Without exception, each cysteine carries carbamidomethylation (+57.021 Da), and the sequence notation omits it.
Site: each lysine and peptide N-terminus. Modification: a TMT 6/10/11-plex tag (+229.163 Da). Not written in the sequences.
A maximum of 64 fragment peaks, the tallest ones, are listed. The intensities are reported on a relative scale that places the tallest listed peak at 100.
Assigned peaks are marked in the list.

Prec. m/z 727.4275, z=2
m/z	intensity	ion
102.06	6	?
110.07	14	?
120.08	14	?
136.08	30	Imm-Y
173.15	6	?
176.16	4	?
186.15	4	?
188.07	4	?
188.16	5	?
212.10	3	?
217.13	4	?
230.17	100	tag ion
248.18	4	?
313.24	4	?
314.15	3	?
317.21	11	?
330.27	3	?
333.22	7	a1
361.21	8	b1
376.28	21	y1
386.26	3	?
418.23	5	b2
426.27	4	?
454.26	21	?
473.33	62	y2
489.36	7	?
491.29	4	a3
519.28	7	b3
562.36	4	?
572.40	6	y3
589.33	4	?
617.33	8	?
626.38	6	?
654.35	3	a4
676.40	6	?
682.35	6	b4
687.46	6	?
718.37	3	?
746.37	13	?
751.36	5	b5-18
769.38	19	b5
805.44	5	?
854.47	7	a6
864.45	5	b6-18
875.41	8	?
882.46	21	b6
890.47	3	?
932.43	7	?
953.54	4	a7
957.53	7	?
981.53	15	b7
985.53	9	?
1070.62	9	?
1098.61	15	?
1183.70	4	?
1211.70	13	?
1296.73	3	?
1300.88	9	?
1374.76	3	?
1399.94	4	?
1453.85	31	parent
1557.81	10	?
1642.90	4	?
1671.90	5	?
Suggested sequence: MGTYSLVPK (almost certain)
PTMs: only the fixed ones | Calculated monoisotopic mass: 1452.8416 Da | Explained intensity: 55% | Cleavages seen: 8 of 8 | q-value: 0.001 | Observed mass: 1452.840 Da | Order not shown by the fragments: none

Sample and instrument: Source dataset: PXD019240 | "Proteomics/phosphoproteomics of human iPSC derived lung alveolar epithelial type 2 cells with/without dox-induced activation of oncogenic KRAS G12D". Taxon: Homo sapiens. Recorded for this sample: strain: iPSC line with NKX2-1 GFP and SFTPC tdTomato reporters; material: iPSC-derived alveolar epithelial type 2 cells; genotype: doxycycline-inducible KRAS G12D in AAVS1; extract: whole proteome; tmt mix: doxycycline vs vehicle. Digestion enzyme: trypsin. Data acquired on Q Exactive HF-X. Fragment peaks have been charge-reduced to 1+ wherever their charge could be determined.